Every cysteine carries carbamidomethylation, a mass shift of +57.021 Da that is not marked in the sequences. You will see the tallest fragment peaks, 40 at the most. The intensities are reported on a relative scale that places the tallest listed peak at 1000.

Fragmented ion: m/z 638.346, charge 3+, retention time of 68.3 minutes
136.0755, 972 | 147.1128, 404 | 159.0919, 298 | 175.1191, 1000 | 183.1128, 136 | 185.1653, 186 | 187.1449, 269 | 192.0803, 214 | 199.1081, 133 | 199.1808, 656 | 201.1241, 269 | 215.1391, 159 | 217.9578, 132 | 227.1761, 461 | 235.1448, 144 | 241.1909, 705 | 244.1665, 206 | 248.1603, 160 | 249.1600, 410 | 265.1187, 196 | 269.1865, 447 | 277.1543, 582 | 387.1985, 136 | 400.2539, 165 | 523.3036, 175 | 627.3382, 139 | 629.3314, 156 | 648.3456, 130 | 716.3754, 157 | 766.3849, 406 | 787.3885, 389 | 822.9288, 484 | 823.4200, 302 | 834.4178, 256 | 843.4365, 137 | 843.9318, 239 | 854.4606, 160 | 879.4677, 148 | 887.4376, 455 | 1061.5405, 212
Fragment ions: 175.12: y(1), 136.08: immonium Y, 241.19: a(2), 822.93: y(14)²⁺, 269.19: b(2), 766.38: y(13)²⁺, 879.47: y(15)²⁺, 627.34: y(11)²⁺, 387.20: y(3)
Peptide call: [+42.0106]-LLIYDNNKRPSGIPDR (40%)

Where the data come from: The biological material was derived from Homo sapiens. Recorded for this sample: material: wound fluid; clinical group: fingertip amputation wound; treatment: silicone finger cap. The proteins had been digested by trypsin. Instrument = Q Exactive HF.